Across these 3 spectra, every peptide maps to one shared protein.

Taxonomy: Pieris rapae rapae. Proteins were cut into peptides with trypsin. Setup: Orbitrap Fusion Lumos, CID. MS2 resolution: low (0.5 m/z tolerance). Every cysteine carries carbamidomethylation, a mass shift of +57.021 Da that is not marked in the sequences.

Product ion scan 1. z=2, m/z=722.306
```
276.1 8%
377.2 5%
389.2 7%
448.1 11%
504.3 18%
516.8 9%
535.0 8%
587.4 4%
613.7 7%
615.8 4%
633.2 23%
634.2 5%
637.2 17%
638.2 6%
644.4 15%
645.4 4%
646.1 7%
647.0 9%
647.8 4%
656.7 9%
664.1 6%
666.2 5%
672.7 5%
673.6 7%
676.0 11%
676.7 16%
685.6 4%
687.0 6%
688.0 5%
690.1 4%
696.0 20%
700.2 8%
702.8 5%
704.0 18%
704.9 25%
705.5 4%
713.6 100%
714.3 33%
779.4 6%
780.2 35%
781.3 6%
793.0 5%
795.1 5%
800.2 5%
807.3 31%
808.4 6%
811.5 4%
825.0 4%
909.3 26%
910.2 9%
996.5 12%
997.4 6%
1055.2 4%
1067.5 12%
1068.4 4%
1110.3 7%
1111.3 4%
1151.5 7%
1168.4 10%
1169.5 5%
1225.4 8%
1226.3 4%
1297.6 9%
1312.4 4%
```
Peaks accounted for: [(276.1, "y2 +TR"), (389.2, "y3 +L"), (504.3, "y4 +D"), (633.2, "y5 +E"), (780.2, "y6 +F"), (909.3, "y7 +E"), (996.5, "y8 +S"), (1225.4, "y10 +DN"), (656.7, "y11++ +S"), (448.1, "b4"), (535.0, "b5 +S"), (664.1, "b6 +E"), (1168.4, "b10"), (646.1, "b6-H2O"), (713.6, "prec-H2O++"), (714.3, "prec-NH3++"), (634.2, "y5 13C"), (781.3, "y6 13C"), (910.2, "y7 13C"), (997.4, "y8 13C"), (1169.5, "b10 13C"), (1226.3, "y10 13C")]
Match: MSDNSEFEDLTR - 0.99

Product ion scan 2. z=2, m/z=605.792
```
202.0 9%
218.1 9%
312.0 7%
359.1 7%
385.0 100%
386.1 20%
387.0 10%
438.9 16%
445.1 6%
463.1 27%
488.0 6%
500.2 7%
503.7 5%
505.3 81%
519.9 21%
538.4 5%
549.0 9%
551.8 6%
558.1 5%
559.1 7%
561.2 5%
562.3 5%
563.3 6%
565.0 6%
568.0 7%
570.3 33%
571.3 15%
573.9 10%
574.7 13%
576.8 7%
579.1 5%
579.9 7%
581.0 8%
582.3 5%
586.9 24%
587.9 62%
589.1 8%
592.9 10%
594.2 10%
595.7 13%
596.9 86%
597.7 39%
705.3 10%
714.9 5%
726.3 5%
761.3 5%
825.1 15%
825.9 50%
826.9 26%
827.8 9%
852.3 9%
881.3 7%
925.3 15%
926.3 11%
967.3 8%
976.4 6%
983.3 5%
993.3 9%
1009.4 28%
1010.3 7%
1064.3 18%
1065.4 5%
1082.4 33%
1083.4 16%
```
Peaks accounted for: [(218.1, "y2 +AK"), (445.1, "y4 +NI"), (705.3, "y6 +ME"), (852.3, "y7 +F"), (967.3, "y8 +D"), (1082.4, "y9 +D"), (359.1, "b3 +KDD"), (993.3, "b8"), (1064.3, "b9 +A"), (488.0, "b4-H2O"), (976.4, "b8-NH3"), (596.9, "prec-H2O++"), (1083.4, "y9 13C")]
Match: KDDFMENIAK - 0.99

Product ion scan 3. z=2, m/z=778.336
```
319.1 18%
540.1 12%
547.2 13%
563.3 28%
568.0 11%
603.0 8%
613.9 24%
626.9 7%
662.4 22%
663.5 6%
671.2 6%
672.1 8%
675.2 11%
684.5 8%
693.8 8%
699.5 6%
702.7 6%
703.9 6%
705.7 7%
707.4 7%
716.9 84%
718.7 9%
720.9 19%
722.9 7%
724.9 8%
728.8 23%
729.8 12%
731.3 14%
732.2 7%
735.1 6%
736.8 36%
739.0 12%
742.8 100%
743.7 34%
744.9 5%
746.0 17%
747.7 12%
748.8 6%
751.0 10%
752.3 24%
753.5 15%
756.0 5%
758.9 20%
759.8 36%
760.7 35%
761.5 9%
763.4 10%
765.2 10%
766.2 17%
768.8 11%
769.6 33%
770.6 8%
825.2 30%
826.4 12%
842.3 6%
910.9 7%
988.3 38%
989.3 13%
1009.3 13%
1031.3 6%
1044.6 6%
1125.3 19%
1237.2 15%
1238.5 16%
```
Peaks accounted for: [(319.1, "y3 +GSR"), (547.2, "y5 +LD"), (825.2, "y7 +YD"), (988.3, "y8 +Y"), (1125.3, "y9 +H"), (563.3, "y9++"), (613.9, "y10++ +T"), (671.2, "y11++ +D"), (720.9, "y12++ +V"), (568.0, "b5"), (731.3, "b6 +Y"), (1009.3, "b8 +YD"), (1237.2, "b10 +LD"), (540.1, "a5"), (662.4, "y6 or y11-H2O++"), (769.6, "prec-H2O++"), (732.2, "b6 13C"), (826.4, "y7 13C"), (989.3, "y8 13C")]
Match: DVDTHYYDLDGSR - 0.99

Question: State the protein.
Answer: Uncharacterized protein (A0A220K8L8).

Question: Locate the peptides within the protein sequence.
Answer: DVDTHYYDLDGSR (37-49), KDDFMENIAK (50-59), MSDNSEFEDLTR (146-157).

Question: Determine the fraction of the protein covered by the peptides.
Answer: 35 of 206 residues covered (17%).